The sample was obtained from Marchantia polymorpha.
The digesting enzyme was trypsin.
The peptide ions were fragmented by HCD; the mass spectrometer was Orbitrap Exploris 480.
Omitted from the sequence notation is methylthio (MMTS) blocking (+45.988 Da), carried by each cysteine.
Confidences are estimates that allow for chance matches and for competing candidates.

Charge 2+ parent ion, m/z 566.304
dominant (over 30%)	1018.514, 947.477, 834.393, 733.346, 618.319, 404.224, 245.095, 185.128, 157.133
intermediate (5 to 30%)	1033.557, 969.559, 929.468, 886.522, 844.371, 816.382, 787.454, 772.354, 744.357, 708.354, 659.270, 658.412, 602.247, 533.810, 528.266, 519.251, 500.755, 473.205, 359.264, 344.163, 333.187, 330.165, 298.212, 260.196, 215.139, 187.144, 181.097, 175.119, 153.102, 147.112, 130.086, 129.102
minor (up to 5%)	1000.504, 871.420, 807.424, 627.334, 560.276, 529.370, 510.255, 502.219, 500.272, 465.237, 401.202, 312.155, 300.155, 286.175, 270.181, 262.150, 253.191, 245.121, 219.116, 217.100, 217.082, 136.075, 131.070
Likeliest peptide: IALTDVDAASR 99%
Chemical formula: C47H82N14O18 | Calculated mass: 1130.5932 Da | Share of listed intensity explained: 65% | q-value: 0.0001 | Precursor neutral mass: 1130.593 Da | Order not shown by the fragments: none
Fragment assignments:
  175.119 y1
  262.150 y2
  333.187 y3
  404.224 y4
  519.251 y5
  618.319 y6
  733.346 y7
  834.393 y8
  947.477 y9
  1018.514 y10
  185.128 b2
  298.212 b3
  245.121 y2-NH3
  502.219 y5-NH3
  816.382 y8-H2O
  929.468 y9-H2O
  465.237 y9-H2O++
  1000.504 y10-H2O
  500.755 y10-H2O++
  157.133 a2
  187.144 LT-CO internal
  215.139 LT internal
  217.082 TD internal
  286.175 ALT internal
  312.155 LTD-H2O internal
  330.165 LTD internal
  401.202 ALTD internal